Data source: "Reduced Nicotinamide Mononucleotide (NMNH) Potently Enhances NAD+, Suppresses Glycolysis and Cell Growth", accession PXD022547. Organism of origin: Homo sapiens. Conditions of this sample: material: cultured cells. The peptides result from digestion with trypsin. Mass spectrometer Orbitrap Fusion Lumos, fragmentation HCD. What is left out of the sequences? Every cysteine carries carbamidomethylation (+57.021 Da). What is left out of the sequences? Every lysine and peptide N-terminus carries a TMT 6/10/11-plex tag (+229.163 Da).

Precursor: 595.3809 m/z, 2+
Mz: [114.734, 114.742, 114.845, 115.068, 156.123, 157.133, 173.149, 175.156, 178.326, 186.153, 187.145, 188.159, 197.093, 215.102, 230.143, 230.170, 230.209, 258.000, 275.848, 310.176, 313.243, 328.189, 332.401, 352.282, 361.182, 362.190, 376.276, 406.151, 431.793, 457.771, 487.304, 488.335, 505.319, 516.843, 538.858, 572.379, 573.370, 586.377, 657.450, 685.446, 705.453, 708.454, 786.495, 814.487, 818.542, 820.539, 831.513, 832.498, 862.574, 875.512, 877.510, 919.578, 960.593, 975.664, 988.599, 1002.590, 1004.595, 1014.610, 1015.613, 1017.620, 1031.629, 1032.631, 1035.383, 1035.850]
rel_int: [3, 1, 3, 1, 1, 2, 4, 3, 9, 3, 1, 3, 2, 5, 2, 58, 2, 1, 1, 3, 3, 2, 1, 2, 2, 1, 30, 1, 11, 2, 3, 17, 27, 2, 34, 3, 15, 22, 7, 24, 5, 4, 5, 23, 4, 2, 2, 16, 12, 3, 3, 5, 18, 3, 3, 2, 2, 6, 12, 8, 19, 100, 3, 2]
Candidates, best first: unidentified
Precursor neutral mass: 1188.747 Da